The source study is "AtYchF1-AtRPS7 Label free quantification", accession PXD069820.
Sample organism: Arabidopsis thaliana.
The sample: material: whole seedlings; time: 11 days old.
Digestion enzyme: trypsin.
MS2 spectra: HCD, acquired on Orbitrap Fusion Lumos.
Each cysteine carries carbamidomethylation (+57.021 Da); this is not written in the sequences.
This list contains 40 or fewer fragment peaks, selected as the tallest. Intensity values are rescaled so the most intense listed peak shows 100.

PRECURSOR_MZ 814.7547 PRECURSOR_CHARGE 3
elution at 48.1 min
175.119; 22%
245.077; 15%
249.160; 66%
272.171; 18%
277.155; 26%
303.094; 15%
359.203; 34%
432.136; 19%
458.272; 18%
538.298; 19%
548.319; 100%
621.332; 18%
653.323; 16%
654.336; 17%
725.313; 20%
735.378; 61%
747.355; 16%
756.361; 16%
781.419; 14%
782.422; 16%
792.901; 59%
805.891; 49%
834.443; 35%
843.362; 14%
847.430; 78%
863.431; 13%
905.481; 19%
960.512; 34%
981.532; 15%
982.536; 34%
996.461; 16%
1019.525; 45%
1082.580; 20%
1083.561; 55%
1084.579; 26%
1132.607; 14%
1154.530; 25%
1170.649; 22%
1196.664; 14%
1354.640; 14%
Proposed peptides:
1. YIDEVWSHKNPILPSDPYLR 0.90
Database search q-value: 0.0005 | Source protein: Glutathione S-transferase U19 (GSTU19, Q9ZRW8) | Species: Arabidopsis thaliana | Precursor neutral mass: 2441.242 Da | Specificity: one end was not made by the enzyme | Order not shown by the fragments: Y1-I2, D3-N10, P11-I12, P14-D16, P17-L19
Peak labels:
175.119; 22% = y1
245.077; 15% = ?
249.160; 66% = a2
272.171; 18% = ?
277.155; 26% = b2
303.094; 15% = ?
359.203; 34% = ?
432.136; 19% = ?
458.272; 18% = ?
538.298; 19% = ?
548.319; 100% = y4
621.332; 18% = ?
653.323; 16% = ?
654.336; 17% = ?
725.313; 20% = ?
735.378; 61% = ?
747.355; 16% = ?
756.361; 16% = ?
781.419; 14% = ?
782.422; 16% = ?
792.901; 59% = ?
805.891; 49% = ?
834.443; 35% = ?
843.362; 14% = ?
847.430; 78% = y7
863.431; 13% = ?
905.481; 19% = ?
960.512; 34% = y8
981.532; 15% = ?
982.536; 34% = ?
996.461; 16% = ?
1019.525; 45% = ?
1082.580; 20% = ?
1083.561; 55% = y18^2
1084.579; 26% = ?
1132.607; 14% = ?
1154.530; 25% = ?
1170.649; 22% = y10
1196.664; 14% = ?
1354.640; 14% = ?